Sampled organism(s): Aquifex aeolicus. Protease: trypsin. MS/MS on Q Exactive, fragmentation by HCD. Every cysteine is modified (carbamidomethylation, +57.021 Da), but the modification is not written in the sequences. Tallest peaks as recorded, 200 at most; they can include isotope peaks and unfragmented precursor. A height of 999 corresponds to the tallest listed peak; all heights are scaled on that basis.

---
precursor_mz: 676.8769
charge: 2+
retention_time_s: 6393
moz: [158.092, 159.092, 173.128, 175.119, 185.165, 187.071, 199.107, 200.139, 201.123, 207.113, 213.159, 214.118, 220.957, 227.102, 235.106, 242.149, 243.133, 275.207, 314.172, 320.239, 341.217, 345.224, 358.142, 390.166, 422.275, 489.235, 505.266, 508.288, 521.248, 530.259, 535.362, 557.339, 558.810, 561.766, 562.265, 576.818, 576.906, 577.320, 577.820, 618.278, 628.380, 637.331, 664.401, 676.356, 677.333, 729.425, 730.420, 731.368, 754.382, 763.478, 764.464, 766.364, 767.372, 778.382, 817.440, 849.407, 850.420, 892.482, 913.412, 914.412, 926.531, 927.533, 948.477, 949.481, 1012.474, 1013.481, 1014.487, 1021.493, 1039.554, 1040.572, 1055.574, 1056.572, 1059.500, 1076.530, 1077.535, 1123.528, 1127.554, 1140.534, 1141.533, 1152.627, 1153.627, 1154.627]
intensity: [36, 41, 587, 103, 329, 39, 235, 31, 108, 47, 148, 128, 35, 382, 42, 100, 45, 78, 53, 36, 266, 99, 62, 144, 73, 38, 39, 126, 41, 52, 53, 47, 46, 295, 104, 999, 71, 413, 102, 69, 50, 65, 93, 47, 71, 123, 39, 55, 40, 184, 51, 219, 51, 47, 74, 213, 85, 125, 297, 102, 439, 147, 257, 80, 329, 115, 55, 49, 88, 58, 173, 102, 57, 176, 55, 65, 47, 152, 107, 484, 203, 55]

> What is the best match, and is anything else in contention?
- SIPEYVELFKK (99%)

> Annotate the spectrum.
275.207 y2, 422.275 y3, 535.362 y4, 664.401 y5, 926.531 y7, 1055.574 y8, 1152.627 y9, 576.818 y9^2, 201.123 b2, 173.128 a2, 390.166 internal-PEY, 489.235 internal-PEYV, 505.266 internal-YVEL, 618.278 internal-PEYVE, 577.320 y9^2 13C, 577.820 y9^2 13C2, 927.533 y7 13C, 1056.572 y8 13C, 1153.627 y9 13C, 1154.627 y9 13C2
Likely also present: VLQVM[+15.9949]EEYGLR (2+), giving 175.119 y1, 213.159 b2, 341.217 b3, 345.224 y3, 508.288 y4, 637.331 y5, 913.412 y7, 1012.474 y8, 1140.534 y9